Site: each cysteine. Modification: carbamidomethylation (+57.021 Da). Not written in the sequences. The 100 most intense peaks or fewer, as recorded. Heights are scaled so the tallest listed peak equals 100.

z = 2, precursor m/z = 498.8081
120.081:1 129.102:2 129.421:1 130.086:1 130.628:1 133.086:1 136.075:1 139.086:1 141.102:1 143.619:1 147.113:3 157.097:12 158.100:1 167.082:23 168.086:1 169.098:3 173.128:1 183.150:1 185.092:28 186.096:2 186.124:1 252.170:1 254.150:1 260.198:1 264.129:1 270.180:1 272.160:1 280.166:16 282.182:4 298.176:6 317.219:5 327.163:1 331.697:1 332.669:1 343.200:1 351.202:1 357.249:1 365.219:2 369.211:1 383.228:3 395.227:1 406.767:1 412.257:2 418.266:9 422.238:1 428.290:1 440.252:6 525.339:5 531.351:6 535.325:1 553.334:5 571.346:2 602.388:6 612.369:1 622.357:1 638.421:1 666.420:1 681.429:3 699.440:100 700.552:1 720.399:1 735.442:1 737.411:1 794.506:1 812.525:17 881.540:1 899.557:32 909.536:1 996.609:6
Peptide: PSLPALTGLK (0.99)
Modifications: none | Molecular formula: C46H81N11O13 | Mass error: +0.1 ppm | From protein: X-ray repair cross-complementing protein 6-like (LOC113494785, A0A7E5VL89) | Taxon: Trichoplusia ni | Observed mass: 995.602 Da
Ions assigned:
y1: 147.11
y2: 260.20
y3: 317.22
y4: 418.27
y5: 531.35
y6: 602.39
y7: 699.44
y8: 812.53
y8^2+: 406.77
y9: 899.56
b2: 185.09
b3: 298.18
b4: 395.23
y1-H2O: 129.10
y1-NH3: 130.09
y7-H2O: 681.43
y9-H2O: 881.54
b2-H2O: 167.08
b3-H2O: 280.17
a2: 157.10
a3: 270.18
precursor: 996.61
PA-CO internal: 141.10
PA internal: 169.10
LTG-H2O internal: 254.15
LTG internal: 272.16
LPA internal: 282.18
ALTG internal: 343.20
SLPA internal: 369.21
PALT internal: 383.23
PALTG internal: 440.25
PALTGL internal: 553.33
a2 13C: 158.10
b2-H2O 13C: 168.09
b2 13C: 186.10

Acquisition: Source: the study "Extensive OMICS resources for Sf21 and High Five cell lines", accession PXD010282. Species in the dataset: Spodoptera frugiperda and Trichoplusia ni. The sample: strain: High Five; material: cells; extract: tryptic peptides, high pH reversed-phase prefractionated; method: MaxQuant Andromeda peak list, HCD FTMS. Digestion was done with trypsin. The peak lists were processed by MaxQuant, which moves fragments of known charge to their 1+ m/z.